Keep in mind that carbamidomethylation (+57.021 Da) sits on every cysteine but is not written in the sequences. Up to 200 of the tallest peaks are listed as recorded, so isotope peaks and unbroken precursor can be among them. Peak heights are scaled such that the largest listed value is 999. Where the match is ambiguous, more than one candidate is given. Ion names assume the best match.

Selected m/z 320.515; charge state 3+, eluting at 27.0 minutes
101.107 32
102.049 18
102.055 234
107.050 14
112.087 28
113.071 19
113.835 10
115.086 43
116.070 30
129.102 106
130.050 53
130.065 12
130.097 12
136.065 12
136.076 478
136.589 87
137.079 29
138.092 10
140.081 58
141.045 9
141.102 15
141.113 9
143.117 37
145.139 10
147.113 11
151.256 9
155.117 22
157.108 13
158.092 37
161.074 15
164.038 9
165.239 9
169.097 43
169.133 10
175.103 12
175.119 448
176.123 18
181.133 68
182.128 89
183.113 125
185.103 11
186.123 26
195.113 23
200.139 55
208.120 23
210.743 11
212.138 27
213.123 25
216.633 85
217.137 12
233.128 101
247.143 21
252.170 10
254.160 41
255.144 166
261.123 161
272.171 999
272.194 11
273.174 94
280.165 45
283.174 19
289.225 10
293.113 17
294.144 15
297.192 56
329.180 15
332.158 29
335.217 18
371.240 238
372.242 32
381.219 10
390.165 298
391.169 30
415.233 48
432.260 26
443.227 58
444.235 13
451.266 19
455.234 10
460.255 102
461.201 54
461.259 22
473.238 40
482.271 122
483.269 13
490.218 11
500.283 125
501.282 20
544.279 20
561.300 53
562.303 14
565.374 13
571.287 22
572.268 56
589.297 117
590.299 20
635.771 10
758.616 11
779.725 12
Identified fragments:
a1+ 101.107
imm. E 102.055
imm. R-NH3 112.087
imm. Y 136.076
y2++ 136.589
imm. Y 13C 137.079
AP-CO internal 141.102
y1-H2O+ 157.108
y1-NH3+ 158.092
AP internal 169.097
y1+ 175.119
y1+ 13C 176.123
b2-H2O+ 182.128
b2-NH3+ 183.113
y3++ 186.123
b2+ 200.139
PY-CO internal 233.128
y2-H2O+ 254.160
y2-NH3+ 255.144
PY internal 261.123
y2+ 272.171
y2+ 13C 273.174
b3-NH3+ 280.165
YE internal 293.113
b3+ 297.192
APY internal 332.158
y3+ 371.240
y3+ 13C 372.242
PYE internal 390.165
PYE internal 13C 391.169
a4+ 432.260
b4-NH3+ 443.227
b4-NH3+ 13C 444.235
b4+ 460.255
APYE internal 461.201
b4+ 13C 461.259
y4-H2O+ 482.271
y4+ 500.283
y4+ 13C 501.282
a5+ 561.300
a5+ 13C 562.303
b5-H2O+ 571.287
b5-NH3+ 572.268
b5+ 589.297
b5+ 13C 590.299
Possible peptides:
1. KAPYEVPR (prob. 99%)
Formula: C44H70N12O12; Backbone bonds with an ion: 6 of 7; Precursor neutral mass: 958.523 Da

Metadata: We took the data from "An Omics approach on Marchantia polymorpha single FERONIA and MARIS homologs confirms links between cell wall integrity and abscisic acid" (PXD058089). Species: Marchantia polymorpha. Experimental condition: run type: fraction series; material: thallus with rhizoids; pooled conditions: Tak-1, Tak-2, Mpfer-1, Mpmri-1; extract: strong cation exchange fractionation; fraction: SCX fraction 8. enzyme=trypsin. The mass spectrometer used was Q Exactive Plus, with HCD as the fragmentation method.